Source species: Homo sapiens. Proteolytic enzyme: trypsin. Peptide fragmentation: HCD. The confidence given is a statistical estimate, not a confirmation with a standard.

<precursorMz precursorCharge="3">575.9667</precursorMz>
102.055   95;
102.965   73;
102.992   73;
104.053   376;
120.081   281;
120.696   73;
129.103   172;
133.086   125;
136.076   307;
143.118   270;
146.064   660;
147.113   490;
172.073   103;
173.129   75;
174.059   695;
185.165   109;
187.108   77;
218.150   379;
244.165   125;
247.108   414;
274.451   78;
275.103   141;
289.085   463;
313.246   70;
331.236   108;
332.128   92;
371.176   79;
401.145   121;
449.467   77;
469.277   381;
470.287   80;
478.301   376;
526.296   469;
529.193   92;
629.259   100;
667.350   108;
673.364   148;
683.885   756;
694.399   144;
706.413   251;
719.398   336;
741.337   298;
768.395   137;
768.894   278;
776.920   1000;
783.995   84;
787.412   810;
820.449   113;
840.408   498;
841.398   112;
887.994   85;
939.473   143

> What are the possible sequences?
[Acetyl]-MDAPRQVVNFGPGPAK
Match confidence: near certain
Alternatives: none

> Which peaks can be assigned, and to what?
imm M	104.053
imm F	120.081
y1-H2O	129.103
a1	146.064
y1	147.113
b1	174.059
y2	218.150
b2	289.085
a3	332.128
b6 2+	371.176
y5	469.277
y6	526.296
y7	673.364
y13 2+	683.885
PRQVVN internal	694.399
y14 2+	719.398
b6	741.337
y15 2+	776.920
y8	787.412
b7	840.408
b8	939.473